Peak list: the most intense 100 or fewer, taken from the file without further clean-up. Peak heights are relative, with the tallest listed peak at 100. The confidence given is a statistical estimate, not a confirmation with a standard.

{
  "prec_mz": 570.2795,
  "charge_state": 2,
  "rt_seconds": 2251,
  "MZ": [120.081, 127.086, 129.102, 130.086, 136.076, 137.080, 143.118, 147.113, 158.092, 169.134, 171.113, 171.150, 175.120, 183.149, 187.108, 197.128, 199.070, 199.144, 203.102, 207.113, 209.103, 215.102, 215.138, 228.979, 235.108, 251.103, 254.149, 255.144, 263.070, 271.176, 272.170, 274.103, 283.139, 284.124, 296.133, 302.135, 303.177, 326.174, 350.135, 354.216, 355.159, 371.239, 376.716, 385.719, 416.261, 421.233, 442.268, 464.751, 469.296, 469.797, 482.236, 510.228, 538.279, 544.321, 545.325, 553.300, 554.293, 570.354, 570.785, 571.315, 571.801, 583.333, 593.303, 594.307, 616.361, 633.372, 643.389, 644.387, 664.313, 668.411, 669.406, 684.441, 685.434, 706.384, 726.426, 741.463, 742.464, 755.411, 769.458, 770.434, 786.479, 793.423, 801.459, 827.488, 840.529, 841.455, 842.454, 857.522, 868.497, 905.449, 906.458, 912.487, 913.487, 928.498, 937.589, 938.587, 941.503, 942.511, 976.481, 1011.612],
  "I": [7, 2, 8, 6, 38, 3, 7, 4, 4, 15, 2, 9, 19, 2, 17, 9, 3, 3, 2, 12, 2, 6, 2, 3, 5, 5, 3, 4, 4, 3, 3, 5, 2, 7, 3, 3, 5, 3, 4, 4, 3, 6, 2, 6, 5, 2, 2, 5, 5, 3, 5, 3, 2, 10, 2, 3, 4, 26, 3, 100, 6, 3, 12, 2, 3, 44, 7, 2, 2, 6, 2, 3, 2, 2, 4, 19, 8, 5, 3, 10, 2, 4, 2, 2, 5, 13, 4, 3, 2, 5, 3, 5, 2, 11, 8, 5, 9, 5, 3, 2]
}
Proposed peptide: YADM[+15.9949]VQIGAR
Estimated confidence: firm
Other possibilities: none found
Chemical formula: C48H78N14O16S; Measured neutral mass: 1138.544 Da; Residues whose order the peaks leave open: G8-A9
Fragment ions:
136.076  imm Y
137.080  imm Y isotope
158.092  y(1)-NH3
175.120  y(1)
207.113  a(2)
235.108  b(2)
303.177  y(3)
350.135  b(3)
416.261  y(4)
538.279  parent-CH4SO^2
544.321  y(5)
545.325  y(5) isotope
643.389  y(6)
644.387  y(6) isotope
726.426  y(7)-CH4SO
841.455  y(8)-CH4SO
842.454  y(8)-CH4SO isotope
905.449  y(8)
906.458  y(8) isotope
912.487  y(9)-CH4SO
913.487  y(9)-CH4SO isotope
976.481  y(9)
Probably mixed in: TTPVGPVIVTR [z=2] - b(2) 203.102, b(6) 553.300, y(6) 684.441, y(7) 741.463, y(8) 840.529

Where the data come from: The sample: organism: Metallosphaera javensis; material: whole cells; treatment: none (host monoculture). Digestion protease: trypsin. Run on Orbitrap Exploris 480, fragmented with HCD.